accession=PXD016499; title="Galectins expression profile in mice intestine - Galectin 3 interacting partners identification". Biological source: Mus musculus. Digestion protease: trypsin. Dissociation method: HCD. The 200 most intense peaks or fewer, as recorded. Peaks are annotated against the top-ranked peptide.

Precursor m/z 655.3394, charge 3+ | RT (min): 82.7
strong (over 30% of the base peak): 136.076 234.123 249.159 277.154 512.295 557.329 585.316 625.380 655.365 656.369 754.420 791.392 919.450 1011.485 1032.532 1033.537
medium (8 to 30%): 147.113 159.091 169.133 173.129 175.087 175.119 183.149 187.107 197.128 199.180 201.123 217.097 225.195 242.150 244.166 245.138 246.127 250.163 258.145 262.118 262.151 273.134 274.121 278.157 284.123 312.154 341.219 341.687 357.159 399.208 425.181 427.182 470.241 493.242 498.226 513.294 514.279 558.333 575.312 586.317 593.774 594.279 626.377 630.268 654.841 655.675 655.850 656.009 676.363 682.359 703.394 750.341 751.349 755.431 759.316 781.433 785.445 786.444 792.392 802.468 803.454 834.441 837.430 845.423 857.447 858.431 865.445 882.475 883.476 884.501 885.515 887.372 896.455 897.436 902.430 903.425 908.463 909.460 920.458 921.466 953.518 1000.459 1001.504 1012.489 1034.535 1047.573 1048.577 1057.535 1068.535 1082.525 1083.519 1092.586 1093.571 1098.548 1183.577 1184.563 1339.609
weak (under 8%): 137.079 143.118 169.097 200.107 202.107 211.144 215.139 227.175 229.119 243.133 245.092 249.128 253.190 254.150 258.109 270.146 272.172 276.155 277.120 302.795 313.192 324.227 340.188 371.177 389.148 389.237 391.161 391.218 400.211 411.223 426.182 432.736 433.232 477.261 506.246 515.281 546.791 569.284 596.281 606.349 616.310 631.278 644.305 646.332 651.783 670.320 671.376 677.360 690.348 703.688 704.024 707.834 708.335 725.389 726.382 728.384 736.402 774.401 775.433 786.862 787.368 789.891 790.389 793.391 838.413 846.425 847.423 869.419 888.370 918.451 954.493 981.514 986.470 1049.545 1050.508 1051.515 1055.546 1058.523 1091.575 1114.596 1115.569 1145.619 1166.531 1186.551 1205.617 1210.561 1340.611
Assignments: none
Possible peptides: no reliable match